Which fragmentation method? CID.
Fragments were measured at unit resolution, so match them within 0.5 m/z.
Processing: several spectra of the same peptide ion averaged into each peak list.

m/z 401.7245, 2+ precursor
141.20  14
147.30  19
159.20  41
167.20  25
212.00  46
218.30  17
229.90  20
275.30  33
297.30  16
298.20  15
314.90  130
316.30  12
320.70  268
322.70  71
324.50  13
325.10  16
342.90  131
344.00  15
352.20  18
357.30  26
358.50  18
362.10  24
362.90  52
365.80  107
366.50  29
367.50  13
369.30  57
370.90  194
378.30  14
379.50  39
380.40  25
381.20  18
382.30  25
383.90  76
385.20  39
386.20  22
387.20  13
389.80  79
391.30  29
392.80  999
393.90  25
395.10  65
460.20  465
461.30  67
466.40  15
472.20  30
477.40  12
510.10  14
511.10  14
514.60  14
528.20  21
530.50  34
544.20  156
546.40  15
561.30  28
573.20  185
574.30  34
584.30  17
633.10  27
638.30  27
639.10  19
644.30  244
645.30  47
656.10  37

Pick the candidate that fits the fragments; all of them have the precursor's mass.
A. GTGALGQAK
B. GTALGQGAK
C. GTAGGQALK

B (GTALGQGAK). Matched b and y ions by option: 6 for A, 12 for B and 9 for C.

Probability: 0.99
Labelled peaks:
ion	m/z
b3-18	212.00
b3	229.90
b4	342.90
precursor-18^2	392.80
y5	460.20
y5 13C	461.30
b6	528.20
y6	573.20
y6 13C	574.30
b8-18	638.30
y7	644.30
y7 13C	645.30
b8	656.10